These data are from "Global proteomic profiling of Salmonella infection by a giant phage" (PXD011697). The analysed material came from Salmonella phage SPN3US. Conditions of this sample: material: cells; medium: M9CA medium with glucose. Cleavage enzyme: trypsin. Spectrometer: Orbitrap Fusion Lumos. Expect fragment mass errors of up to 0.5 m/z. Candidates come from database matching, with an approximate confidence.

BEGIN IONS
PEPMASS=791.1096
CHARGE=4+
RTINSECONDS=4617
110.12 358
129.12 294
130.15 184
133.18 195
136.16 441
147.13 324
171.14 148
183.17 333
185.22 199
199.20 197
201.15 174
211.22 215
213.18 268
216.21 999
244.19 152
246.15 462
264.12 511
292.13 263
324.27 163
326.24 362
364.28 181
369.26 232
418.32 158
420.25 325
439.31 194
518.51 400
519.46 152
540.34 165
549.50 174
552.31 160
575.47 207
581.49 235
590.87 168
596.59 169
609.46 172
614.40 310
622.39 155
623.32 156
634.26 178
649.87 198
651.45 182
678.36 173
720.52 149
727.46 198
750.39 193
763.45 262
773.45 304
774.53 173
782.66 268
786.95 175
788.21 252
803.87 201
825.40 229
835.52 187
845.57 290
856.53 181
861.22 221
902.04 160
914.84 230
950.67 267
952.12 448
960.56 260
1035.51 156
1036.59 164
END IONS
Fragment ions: 147.13 [y1], 246.15 [y2], 418.32 [y4], 614.40 [y6], 960.56 [y10], 549.50 [y11++], 649.87 [y13++], 788.21 [y15++], 845.57 [y16++], 902.04 [y17++], 950.67 [y18++], 292.13 [b2], 420.25 [b3], 622.39 [b5], 581.49 [b10++], 129.12 [y1-H2O], 133.18 [a1], 264.12 [a2], 786.95 [precursor-H2O++++], 110.12 [imm H], 136.16 [imm Y]
Possible peptides:
* C[Carbamidomethyl]MQMAMHGVDTPIDYLNSHGTSTPVGDVK (secure)
PTMs: carbamidomethylation on C1
Calculated mass: 3160.4086 Da
Precursor mass error: +0.2 ppm
Share of listed intensity explained: 37%
Cleavages seen: 15 of 28
Measured neutral mass: 3160.409 Da